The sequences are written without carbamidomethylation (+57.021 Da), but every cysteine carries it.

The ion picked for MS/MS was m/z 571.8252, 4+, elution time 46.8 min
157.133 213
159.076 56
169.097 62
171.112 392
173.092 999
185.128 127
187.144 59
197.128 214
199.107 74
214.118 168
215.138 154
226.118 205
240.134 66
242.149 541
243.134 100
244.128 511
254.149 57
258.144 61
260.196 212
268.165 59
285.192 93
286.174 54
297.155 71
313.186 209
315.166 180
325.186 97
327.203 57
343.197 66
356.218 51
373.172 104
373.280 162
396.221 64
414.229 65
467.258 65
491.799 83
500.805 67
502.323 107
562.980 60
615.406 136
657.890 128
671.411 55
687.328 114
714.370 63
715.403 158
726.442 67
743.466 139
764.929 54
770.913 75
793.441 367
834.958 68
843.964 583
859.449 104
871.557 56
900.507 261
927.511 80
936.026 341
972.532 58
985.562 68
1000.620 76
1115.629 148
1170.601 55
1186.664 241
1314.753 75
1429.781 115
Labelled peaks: 260.196 y2 +LK | 373.280 y3 +L | 187.144 y3^2+ | 502.323 y4 +E | 615.406 y5 +L | 743.466 y6 +Q | 871.557 y7 +K | 500.805 y8^2+ +E | 1115.629 y9 +D | 1186.664 y10 +A | 1314.753 y11 +K | 1429.781 y12 +D | 715.403 y12^2+ | 764.929 y13^2+ +V | 793.441 y14^2+ +G | 843.964 y15^2+ +T | 562.980 y15^3+ | 900.507 y16^2+ +L | 936.026 y17^2+ +A | 985.562 y18^2+ +V | 173.092 b2 +TA | 244.128 b3 +A | 315.166 b4 +A | 414.229 b5 +V | 726.442 y6-17 | 491.799 y8-18^2+ | 834.958 y15-18^2+ | 927.511 y17-17^2+ | 226.118 b3-18 | 297.155 b4-18 | 467.258 b6-18 | 157.133 int. AL-28 | 159.076 int. TG | 171.112 int. AV | 185.128 int. AL | 197.128 int. LT-18 | 214.118 int. AAA | 215.138 int. LT | 240.134 int. EK-18 | 242.149 int. QL | 243.134 int. LE | 258.144 int. EK | 268.165 int. ALT-18 | 286.174 int. ALT | 313.186 int. AAAV | 343.197 int. VDK | 356.218 int. LEL | 373.172 int. DEK
Best hit: TAAAVALTGVDKADEKQLELLK (99%)
Chemical formula: C100H174N26O34
Calculated monoisotopic mass: 2283.2686 Da
Precursor error: +1.4 ppm
Bond coverage: 19 of 21
From protein: 60S ribosomal protein L7a (PHATRDRAFT_23079, B7GA10)
Precursor neutral mass: 2283.272 Da

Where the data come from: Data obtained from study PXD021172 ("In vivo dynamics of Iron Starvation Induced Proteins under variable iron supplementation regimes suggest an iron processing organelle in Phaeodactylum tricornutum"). The sample was obtained from Phaeodactylum tricornutum. Experimental condition: material: cells. Cleaved with trypsin. Instrument = Q Exactive Plus.